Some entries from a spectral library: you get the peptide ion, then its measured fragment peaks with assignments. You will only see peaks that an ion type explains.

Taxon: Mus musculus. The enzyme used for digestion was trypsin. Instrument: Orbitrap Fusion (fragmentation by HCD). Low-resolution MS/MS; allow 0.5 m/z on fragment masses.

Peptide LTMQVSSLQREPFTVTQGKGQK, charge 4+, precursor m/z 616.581
129.08(29) [y1-H2O]
147.09(21) [y1]
187.14(36) [a2]
215.13(29) [b2]
328.15(8) [b3-H2O]
332.22(8) [y3]
373.82(14) [y7++]
442.29(6) [y4-H2O]
460.30(8) [y4]
494.78(6) [b9++]
517.36(19) [y5]
596.02(25) [y11++]
612.06(28) [prec-H2O++++]
631.25(32) [y17+++]
664.31(42) [y18+++]
746.40(31) [y7]
750.57(31) [y20+++ or b13-H2O++]
802.65(12) [y14++]
845.60(9) [y8]
859.66(12) [b15++]
902.65(22) [y16++]
946.25(100) [y17++]
995.77(54) [y18++]
1059.75(12) [y19++]
1127.59(3) [b10-NH3]
1190.60(4) [y11]
1191.56(3) [y11 isotope]
1319.72(2) [y12]
Estimated confidence: very high, 99%

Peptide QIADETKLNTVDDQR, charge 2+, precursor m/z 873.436
175.12(7) [y1]
214.16(9) [a2]
242.21(7) [b2]
295.33(4) [b3-H2O]
303.23(33) [y2]
410.24(4) [b4-H2O]
411.20(5) [b4-NH3]
418.22(5) [y3]
533.18(5) [y4]
595.45(4) [y10++]
614.33(13) [y5-H2O]
753.14(11) [y13++]
809.56(14) [y14++]
864.75(100) [prec-H2O++]
960.47(14) [y8]
961.41(6) [y8 isotope]
1071.53(3) [y9-NH3]
1088.57(9) [y9]
1189.67(10) [y10]
1190.50(3) [y10 isotope]
1310.71(4) [b12-H2O]
1318.72(3) [y11]
1319.60(3) [y11 isotope]
1426.74(3) [b13-NH3]
Estimated confidence: very high, 99%

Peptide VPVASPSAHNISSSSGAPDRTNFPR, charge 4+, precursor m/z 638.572
169.13(44) [a2]
175.14(20) [y1]
197.08(28) [b2]
268.14(12) [a3]
296.14(5) [b3]
367.28(6) [b4]
395.88(9) [y6++]
700.37(100) [y20+++]
729.30(65) [y21+++]
752.80(85) [y22+++]
785.96(77) [y23+++]
818.08(26) [y24+++]
853.68(42) [y16++]
922.16(17) [y17++]
1001.21(14) [y19++ or b21-H2O++]
1049.66(20) [y20++]
1093.27(6) [y21++]
1128.83(7) [y22++]
Estimated confidence: very high, 98%